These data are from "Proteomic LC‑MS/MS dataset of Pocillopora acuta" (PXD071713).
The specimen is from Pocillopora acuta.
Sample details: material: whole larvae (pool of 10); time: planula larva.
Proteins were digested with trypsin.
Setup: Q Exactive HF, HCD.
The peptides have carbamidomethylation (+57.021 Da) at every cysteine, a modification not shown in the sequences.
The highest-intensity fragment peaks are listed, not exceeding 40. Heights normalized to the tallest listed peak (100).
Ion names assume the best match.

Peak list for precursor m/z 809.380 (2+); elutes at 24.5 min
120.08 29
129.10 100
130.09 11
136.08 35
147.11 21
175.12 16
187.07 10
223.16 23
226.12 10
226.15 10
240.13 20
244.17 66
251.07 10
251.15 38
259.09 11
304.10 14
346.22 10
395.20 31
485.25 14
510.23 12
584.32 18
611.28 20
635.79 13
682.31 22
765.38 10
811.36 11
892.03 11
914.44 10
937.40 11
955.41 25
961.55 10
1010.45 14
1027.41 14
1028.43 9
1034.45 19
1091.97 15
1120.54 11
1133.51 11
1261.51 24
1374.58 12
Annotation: 147.11 (y1 +K), 244.17 (y2 +P), 1034.45 (y9), 1133.51 (y10 +V), 635.79 (y11(2+) +H), 485.25 (b4), 584.32 (b5 +V), 1261.51 (b11), 1374.58 (b12 +I), 129.10 (y1-H2O), 130.09 (y1-NH3), 226.15 (y2-H2O), 136.08 (imm(Y))
Likeliest peptide: YAIHVTCGDEDIPK (fairly confident, 90%)
Modifications: only the fixed ones | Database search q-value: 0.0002 | Stretches of unproven order: Y1-I3, T6-D11